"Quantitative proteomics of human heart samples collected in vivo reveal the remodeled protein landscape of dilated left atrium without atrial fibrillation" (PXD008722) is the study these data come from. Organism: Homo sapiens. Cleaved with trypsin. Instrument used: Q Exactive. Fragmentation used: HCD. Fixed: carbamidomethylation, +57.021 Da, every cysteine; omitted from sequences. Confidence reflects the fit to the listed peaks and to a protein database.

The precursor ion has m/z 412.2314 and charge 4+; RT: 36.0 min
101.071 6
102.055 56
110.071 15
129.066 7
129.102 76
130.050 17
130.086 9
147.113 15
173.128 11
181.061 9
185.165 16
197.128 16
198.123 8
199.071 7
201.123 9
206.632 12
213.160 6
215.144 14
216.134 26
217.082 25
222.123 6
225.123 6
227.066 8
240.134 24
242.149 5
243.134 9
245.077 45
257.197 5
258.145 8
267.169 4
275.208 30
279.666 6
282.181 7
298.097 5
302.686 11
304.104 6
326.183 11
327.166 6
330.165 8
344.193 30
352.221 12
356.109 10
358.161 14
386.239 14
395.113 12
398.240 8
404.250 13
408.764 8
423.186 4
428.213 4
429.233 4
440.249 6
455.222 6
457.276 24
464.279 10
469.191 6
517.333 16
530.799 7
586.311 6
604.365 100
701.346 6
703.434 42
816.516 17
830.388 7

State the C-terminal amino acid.
K, that is, lysine.

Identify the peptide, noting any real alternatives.
- SKQLEDELVSLQ[+0.9840]KK (99%)

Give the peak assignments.
* 101.071 = immonium Q
* 102.055 = immonium E
* 129.102 = y1-H2O
* 130.086 = y1-NH3
* 147.113 = y1
* 173.128 = internal-SL-CO
* 185.165 = internal-LV-CO
* 198.123 = b2-H2O
* 201.123 = internal-SL
* 213.160 = internal-LV
* 216.134 = b2
* 217.082 = internal-ED-CO
* 225.123 = internal-LE-H2O
* 227.066 = internal-ED-H2O
* 242.149 = internal-QL
* 243.134 = internal-LE
* 245.077 = internal-ED
* 257.197 = y2-H2O
* 258.145 = internal-Q[+0.9840]K
* 275.208 = y2
* 302.686 = y5 2+
* 326.183 = b3-H2O
* 327.166 = b3-NH3
* 330.165 = internal-SLQ[+0.9840]
* 344.193 = b3
* 352.221 = y6 2+
* 358.161 = internal-LED
* 386.239 = y3-H2O
* 404.250 = y3
* 408.764 = y7 2+
* 429.233 = internal-ELVS
* 440.249 = b4-NH3
* 457.276 = b4
* 464.279 = y8-H2O 2+
* 517.333 = y4
* 530.799 = y9 2+
* 604.365 = y5
* 701.346 = b6
* 703.434 = y6
* 816.516 = y7
* 830.388 = b7